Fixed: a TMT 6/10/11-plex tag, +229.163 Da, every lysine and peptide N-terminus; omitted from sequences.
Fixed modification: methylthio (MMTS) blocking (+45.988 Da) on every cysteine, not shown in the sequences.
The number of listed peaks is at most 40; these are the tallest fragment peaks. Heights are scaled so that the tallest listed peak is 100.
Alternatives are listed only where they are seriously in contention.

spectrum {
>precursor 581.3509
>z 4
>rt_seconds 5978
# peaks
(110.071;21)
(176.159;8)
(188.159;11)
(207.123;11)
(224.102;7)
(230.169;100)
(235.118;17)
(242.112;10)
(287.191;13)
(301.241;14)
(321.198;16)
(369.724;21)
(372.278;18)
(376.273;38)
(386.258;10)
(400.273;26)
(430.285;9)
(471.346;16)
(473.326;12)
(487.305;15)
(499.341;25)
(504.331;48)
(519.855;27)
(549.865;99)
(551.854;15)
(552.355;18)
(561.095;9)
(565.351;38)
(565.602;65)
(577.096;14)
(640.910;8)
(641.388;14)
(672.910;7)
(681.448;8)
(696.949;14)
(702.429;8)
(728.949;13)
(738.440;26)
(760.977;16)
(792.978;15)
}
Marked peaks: 110.071 (Imm-H), 207.123 (int(PH-CO)), 224.102 (int(PGS-H2O)), 230.169 (intact tag), 235.118 (int(PH)), 242.112 (int(PGS)), 287.191 (b1), 321.198 (y3^2+), 369.724 (y4^2+), 372.278 (a2), 376.273 (y1), 400.273 (b2), 471.346 (a3), 487.305 (y2-NH3), 499.341 (b3), 504.331 (y2), 551.854 (b6^2+), 552.355 (b6^2+ M+1), 565.351 (p-CH4SO^4+), 565.602 (p-CH4SO^4+ M+1), 577.096 (p-NH3^4+), 641.388 (y3), 681.448 (b5-CH4SO), 728.949 (b10^2+), 738.440 (y4), 792.978 (b11^2+)
Proposed sequence: GLVM[+15.9949]VKPGSIQPHQK
Conf.: firm, 99%
Alternatives: none found
Modified residues: oxidation on M4
Molecular formula: C96[13C]12H183N24[15N]3O26S
Precursor error: -5.0 ppm
Bonds covered: 9 of 14
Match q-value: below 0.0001
Measured neutral mass: 2321.374 Da
Order not fixed by the main ion series: M4-K6, P7-I10

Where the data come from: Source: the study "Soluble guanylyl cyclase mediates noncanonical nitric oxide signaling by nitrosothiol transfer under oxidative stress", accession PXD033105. Species in the dataset: Mus musculus and Rattus norvegicus. Proteins digested with trypsin, TMT 10-plex labelled, pooled, high-pH RP fractionated; biotinylated (formerly S-nitrosated) peptides enriched by avidin affinity; nano-LC C18 on Orbitrap, data-dependent CID MS/MS. Proteolytic enzyme: trypsin. Instrument of acquisition: Q Exactive HF.